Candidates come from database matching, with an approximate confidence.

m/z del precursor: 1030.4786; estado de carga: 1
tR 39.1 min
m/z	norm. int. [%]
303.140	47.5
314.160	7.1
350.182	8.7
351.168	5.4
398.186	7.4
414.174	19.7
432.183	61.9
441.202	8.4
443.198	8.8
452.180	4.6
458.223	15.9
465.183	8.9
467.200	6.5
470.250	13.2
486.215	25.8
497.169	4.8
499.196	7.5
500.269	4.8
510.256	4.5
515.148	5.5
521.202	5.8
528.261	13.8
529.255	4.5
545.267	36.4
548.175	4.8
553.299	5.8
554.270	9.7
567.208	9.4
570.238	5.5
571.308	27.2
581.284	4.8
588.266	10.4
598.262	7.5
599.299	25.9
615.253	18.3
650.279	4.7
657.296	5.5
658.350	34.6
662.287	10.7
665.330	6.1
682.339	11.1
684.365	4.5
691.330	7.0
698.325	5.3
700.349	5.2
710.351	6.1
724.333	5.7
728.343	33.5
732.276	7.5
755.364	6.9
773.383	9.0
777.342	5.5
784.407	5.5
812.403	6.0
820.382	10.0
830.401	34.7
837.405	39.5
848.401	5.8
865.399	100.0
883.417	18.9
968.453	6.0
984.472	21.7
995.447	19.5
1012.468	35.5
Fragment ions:
303.140 y2
432.183 y3
545.267 y4
658.350 y5
773.383 y6
830.401 y7
486.215 b5
599.299 b6
728.343 b7
865.399 b8
414.174 y3-H2O
755.364 y6-H2O
581.284 b6-H2O
458.223 a5
571.308 a6
700.349 a7
837.405 a8
1012.468 parent-H2O
ID: AEGDLIEHF
P(correct): 99%
Theoretical neutral mass: 1029.4767 Da | Explained intensity: 60%

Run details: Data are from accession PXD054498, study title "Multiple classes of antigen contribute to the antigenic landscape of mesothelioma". The sample was taken from Homo sapiens. Sample details: material: pleural effusion cells; clinical group: epithelioid malignant pleural mesothelioma; extract: HLA class I peptides (W6/32 immunoprecipitation). The peptides were not produced by a protease digestion step. The measurements were made on Bruker Daltonics timsTOF series.